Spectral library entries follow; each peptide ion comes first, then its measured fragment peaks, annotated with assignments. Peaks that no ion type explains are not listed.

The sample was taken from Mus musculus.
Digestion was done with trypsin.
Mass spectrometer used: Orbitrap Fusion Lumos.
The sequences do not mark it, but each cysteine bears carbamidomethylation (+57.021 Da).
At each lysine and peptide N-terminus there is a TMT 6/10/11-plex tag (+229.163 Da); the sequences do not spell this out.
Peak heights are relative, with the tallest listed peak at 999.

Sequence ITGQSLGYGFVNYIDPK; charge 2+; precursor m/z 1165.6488
120.081 66 imm(F)
136.076 59 imm(Y)
205.096 27 GF internal
230.170 628 tag ion
278.114 37 NY internal
315.260 131 a1
343.255 184 b1
376.276 214 y1
444.302 137 b2
473.329 999 y2
501.326 78 b3
601.387 83 a4
629.383 157 b4
688.421 68 a5
716.415 136 b5
829.497 66 b6
886.519 113 b7
1049.582 35 b8
1106.606 95 b9
How sure: 0.99

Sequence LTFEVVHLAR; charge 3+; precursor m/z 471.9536
120.081 349 imm(F)
157.134 36 LA-28 internal
158.093 64 y1-17
175.119 359 y1
185.129 44 LA internal
209.140 29 VH-28 internal
221.129 40 TF-28 internal
223.156 186 HL-28 internal
229.130 67 y2-17
230.171 303 tag ion
237.135 156 VH internal
246.157 178 y2
248.654 337 y4(2+)
249.124 25 TF internal
251.151 261 HL internal
277.119 25 FE internal
298.188 30 y5(2+)
315.260 127 a1
322.188 27 HLA internal
336.204 62 VVH internal
342.215 51 y3-17
343.255 301 b1
350.220 85 VHL internal
359.241 401 y3
416.308 48 a2
426.292 100 b2-18
444.303 546 b2
479.274 93 y4-17
496.300 529 y4
563.377 158 a3
573.361 95 b3-18
578.341 18 y5-17
591.372 456 b3
595.369 270 y5
692.420 286 a4
694.438 84 y6
720.415 999 b4
791.488 89 a5
819.483 197 b5
823.480 55 y7
918.551 25 b6
970.549 22 y8
How sure: 0.99

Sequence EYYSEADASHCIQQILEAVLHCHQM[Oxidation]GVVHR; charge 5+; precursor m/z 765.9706
136.076 510 imm(Y)
175.119 675 y1
201.087 218 EA internal
230.170 261 tag ion
243.134 342 LE internal
251.151 260 LH internal
298.097 583 HC internal
300.156 193 EAV internal
312.178 273 y2
314.171 387 LEA internal
359.213 398 b1
411.182 170 HCI internal
411.247 321 y3
522.277 668 b2
567.337 411 y5
606.794 346 y10-64(2+)
638.794 188 y10(2+)
639.295 229 y10(2+) isotope
650.373 402 y6-64
682.802 214 b10-18(2+)
685.340 626 b3
691.808 383 b10(2+)
754.362 335 b4-18
771.822 715 b11(2+)
772.324 999 b11(2+) isotope
772.374 300 b4
778.432 357 y7-64
828.366 414 b12(2+)
828.867 611 b12(2+) isotope
892.394 661 b13(2+)
892.895 856 b13(2+) isotope
901.412 856 b5
915.492 629 y8-64
956.423 465 b14(2+)
956.924 729 b14(2+) isotope
1075.521 720 y9-64
1087.479 490 b7
1139.518 216 y9
1158.515 237 b8
1159.519 247 b8 isotope
1212.578 380 y10-64
1227.535 258 b9-18
1245.547 611 b9
How sure: 0.99

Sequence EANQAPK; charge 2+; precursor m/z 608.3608
141.103 55 AP-28 internal
169.098 39 AP internal
230.171 999 tag ion
331.219 198 a1
359.214 273 b1
376.277 361 y1
402.256 76 a2
430.251 136 b2
473.329 904 y2
544.294 251 b3
544.367 206 y3
599.851 216 parent-17(2+)
644.357 171 a4
655.398 43 y4-17
672.353 445 b4
672.425 51 y4
715.395 103 a5
743.390 424 b5
786.468 80 y5
857.506 86 y6
How sure: 0.99

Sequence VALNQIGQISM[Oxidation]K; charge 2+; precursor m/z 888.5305
230.171 999 tag ion
299.173 33 ALN internal
301.244 267 a1
329.239 337 b1
356.194 21 LNQ internal
372.280 46 a2
376.276 213 y1
400.277 291 b2
459.314 78 y2-64
513.361 148 b3
546.347 195 y3-64
610.346 33 y3
627.404 186 b4
659.431 71 y4-64
727.467 87 a5
755.463 253 b5
787.487 25 y5-64
840.553 36 a6
844.511 110 y6-64
856.530 62 parent-64(2+)
868.548 73 b6
925.570 37 b7
957.596 33 y7-64
1025.634 26 a8
1053.628 88 b8
1166.713 29 b9
1383.815 33 y11-64
How sure: 0.99

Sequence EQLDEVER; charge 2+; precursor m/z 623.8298
158.093 304 y1-17
175.119 999 y1
229.118 120 LD internal
230.171 441 tag ion
245.078 240 DE internal
287.136 119 y2-17
331.219 197 a1
359.214 309 b1
403.230 291 y3
487.272 317 b2
514.261 94 y4-18
532.274 451 y4
600.357 187 b3
615.311 84 parent-17(2+)
715.384 862 b4
844.426 440 b5
888.446 142 y7
How sure: 0.99